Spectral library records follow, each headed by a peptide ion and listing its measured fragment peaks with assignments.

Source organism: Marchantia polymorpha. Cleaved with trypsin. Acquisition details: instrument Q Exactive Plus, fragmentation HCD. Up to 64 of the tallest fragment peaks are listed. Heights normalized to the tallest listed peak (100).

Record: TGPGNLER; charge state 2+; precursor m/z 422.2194
```text
101.07		5
127.09		13 internal GP-CO
129.10		9
131.08		13 a2
136.08		7
147.11		7
155.08		13 internal GP
158.09		2 y1-NH3
159.08		17 b2
164.07		2
169.10		3
175.12		25 y1
185.09		4
185.16		13
186.12		17
213.09		3
213.16		4
214.12		5
235.11		5
242.15		2
263.10		3
269.12		5 internal PGN
275.21		3
276.17		7
299.11		14
303.13		6
304.16		6 y2
327.10		4
328.11		3
334.67		8 y6-NH3²⁺
343.18		100 y6²⁺
348.19		3
353.68		2
354.18		3
363.18		3 y7-NH3²⁺
364.23		14
371.69		14 y7²⁺
376.19		3
386.21		3
387.20		4
388.22		13
390.20		29
402.28		3
404.22		24
413.21		5 prec-H2O²⁺
417.25		8 y3
440.18		3
490.26		3
499.25		3
514.27		2
515.36		5
517.31		32
531.29		16 y4
588.31		50 y5
614.35		2
629.36		5
630.39		6
632.36		10
685.36		31 y6
696.37		10
706.35		25
731.43		2
738.41		3
742.38		10 y7
```
Confidence in the match: 99%

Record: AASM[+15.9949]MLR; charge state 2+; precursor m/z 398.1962
```text
101.07		28
102.06		9
113.07		6
115.09		100 a2
116.07		14
120.08		31
128.07		6
129.07		11
129.10		43
130.09		18
131.08		17
136.08		18
141.07		6
143.08		68 b2
147.11		29
153.07		6
154.05		15
158.09		7 y1-NH3
159.08		24
159.11		5
161.09		12
169.06		5
171.08		8
175.12		42 y1
183.11		20
185.09		5
186.09		9
187.07		5
189.09		9
201.12		6
204.13		5
230.11		5 b3
233.16		8
235.07		8
240.13		5
242.15		20
244.17		26
246.16		8
249.16		9
258.14		7
283.64		9 y4²⁺
286.15		12
287.13		6
288.20		18 y2
295.16		31 y5-CH4SO²⁺
318.15		8 y5-H2O²⁺
327.16		21 y5²⁺
332.15		9
353.67		13 y6-H2O²⁺
362.20		16
389.19		6 prec-H2O²⁺
419.24		58 y3
461.27		11
471.23		19
502.28		14 y4-CH4SO
519.29		15
537.25		7
566.28		27 y4
589.31		86 y5-CH4SO
608.34		17
653.31		59 y5
660.35		13 y6-CH4SO
695.32		7
724.35		15 y6
```
Confidence in the match: 98%

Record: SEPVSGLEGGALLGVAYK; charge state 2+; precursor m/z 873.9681
```text
120.08		6
129.10		8 y1-H2O
136.08		8 Y immonium
147.11		14 y1
169.10		12
169.13		41 internal PV-CO
175.12		29
189.09		10 a2
197.13		33 internal PV
199.11		8 internal EP-CO
201.12		46
217.08		15 b2
227.10		12 internal EP
229.12		19
284.16		22 internal PVS
310.18		11 y2
312.15		7
314.13		17 b3
330.17		6
341.18		7 internal PVSG
373.21		9
381.21		18 y3
413.20		6 b4
426.27		8
454.19		8
454.27		8 internal PVSGL
455.22		16
460.24		7
537.30		18 y5
539.24		7 b6-H2O
568.31		13
583.31		12 internal PVSGLE
644.80		7
645.30		10
650.38		11 y6
699.35		7
756.92		6 y16-H2O²⁺
763.47		8 y7
765.93		100 y16²⁺
780.39		6
811.42		15
813.43		6
816.82		7
829.44		14
851.43		8
855.45		23
856.43		33
864.96		8 prec-H2O²⁺
891.53		9 y9
914.52		10
915.51		14
948.55		39 y10
950.46		7
1035.55		10
1077.59		35 y11
1118.56		6
1163.61		7
1190.68		9 y12
1232.63		8
1247.70		23 y13
1288.59		12
1334.73		50 y14
1433.81		6 y15
1530.87		6 y16
```
Confidence in the match: 99%